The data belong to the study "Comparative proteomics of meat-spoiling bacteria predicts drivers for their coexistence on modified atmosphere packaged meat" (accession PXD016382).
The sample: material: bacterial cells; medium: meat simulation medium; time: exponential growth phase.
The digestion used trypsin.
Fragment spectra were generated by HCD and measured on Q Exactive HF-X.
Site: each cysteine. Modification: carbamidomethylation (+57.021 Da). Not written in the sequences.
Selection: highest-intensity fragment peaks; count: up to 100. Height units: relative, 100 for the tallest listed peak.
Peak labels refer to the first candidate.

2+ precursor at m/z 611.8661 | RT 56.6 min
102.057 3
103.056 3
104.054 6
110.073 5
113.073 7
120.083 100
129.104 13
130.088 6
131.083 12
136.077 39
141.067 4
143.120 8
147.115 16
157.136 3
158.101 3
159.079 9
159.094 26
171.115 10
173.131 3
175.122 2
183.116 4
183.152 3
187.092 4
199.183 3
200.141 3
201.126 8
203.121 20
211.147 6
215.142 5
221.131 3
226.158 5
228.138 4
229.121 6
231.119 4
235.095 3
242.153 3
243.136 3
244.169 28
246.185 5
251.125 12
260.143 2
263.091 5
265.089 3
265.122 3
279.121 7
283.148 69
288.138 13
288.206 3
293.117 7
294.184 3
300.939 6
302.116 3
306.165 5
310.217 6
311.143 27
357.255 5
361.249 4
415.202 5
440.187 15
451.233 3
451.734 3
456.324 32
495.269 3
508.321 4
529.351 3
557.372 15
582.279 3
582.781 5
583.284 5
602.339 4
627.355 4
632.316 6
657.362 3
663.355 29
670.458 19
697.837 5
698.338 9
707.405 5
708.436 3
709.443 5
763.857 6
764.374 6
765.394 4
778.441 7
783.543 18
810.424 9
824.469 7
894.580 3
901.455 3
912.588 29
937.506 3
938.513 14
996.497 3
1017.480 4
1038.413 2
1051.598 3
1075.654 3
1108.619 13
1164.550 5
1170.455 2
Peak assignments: y1+ +K (147.115); y2+ +V (246.185); y4+ +PL (456.324); y5+ +T (557.372); y6+ +I (670.458); y7+ +I (783.543); y8+ +E (912.588); y9+ +Y (1075.654); b2+ +FY (311.143); b3+ +E (440.187); y1-H2O+ (129.104); y1-NH3+ (130.088); y8-H2O+ (894.580); a2+ (283.148); internal PL-CO (183.152); internal PL (211.147); internal IT (215.142); internal EI (243.136); internal YE-CO (265.122); internal YE (293.117); internal PLV (310.217); immonium E (102.057); immonium F (120.083); immonium Y (136.077)
Matches:
* FYEIITPLVK (prob. 0.99)
Mods: none
Molecular formula: C61H95N11O15
Error: +13.7 ppm
Intensity explained: 49%
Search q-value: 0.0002
Organism: Carnobacterium maltaromaticum
Neutral mass: 1221.718 Da